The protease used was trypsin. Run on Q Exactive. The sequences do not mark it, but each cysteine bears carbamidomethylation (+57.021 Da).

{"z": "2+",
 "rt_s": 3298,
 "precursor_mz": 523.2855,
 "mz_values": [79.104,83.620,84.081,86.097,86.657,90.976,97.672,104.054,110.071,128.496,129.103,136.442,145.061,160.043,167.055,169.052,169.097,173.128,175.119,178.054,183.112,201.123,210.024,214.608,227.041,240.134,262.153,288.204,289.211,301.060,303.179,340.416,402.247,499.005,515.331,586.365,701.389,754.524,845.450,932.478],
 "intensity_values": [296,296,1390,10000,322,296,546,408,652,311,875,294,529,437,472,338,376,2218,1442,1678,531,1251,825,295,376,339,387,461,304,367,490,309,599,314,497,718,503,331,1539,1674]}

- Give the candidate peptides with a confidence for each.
  1. LSGSDALVQR	0.99

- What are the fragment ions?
  86.097 imm L/I, 173.128 a2, 932.478 y9, 845.450 y8, 175.119 y1, 201.123 b2, 586.365 y5, 402.247 y3, 183.112 b2-H2O, 145.061 SG internal, 701.389 y6, 515.331 y4, 303.179 y2, 240.134 b3-H2O

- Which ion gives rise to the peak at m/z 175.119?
  The annotation at m/z 175.119 is y1, which stands for the last residue (R), charge 1+.